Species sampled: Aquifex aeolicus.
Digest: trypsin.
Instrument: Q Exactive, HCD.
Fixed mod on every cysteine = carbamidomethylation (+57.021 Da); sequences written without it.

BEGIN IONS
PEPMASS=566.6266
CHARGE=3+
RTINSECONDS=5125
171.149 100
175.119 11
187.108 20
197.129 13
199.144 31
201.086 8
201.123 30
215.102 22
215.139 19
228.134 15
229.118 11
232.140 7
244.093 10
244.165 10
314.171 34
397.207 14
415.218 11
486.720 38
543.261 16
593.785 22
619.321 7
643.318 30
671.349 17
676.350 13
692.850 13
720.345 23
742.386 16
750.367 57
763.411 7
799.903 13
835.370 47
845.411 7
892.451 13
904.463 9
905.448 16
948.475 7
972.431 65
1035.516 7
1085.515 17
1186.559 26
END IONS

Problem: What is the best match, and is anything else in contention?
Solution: VVDVVTLHDSCQIGR
Conf.: 0.99
Other possibilities: none found

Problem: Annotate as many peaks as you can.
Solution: 171.149 a2, 175.119 y1, 187.108 internal VD-CO, 197.129 internal TL-H2O, 199.144 b2, 201.123 internal VT, 215.102 internal VD, 215.139 internal TL, 232.140 y2, 314.171 b3, 415.218 internal DVVT, 486.720 y8++, 543.261 y9++, 593.785 y10++, 643.318 y11++, 692.850 y12++, 720.345 y6, 750.367 y13++, 799.903 y14++, 835.370 y7, 972.431 y8, 1085.515 y9, 1186.559 y10

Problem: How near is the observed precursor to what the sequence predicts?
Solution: The theoretical m/z is 566.6262, which gives an error of +0.8 ppm.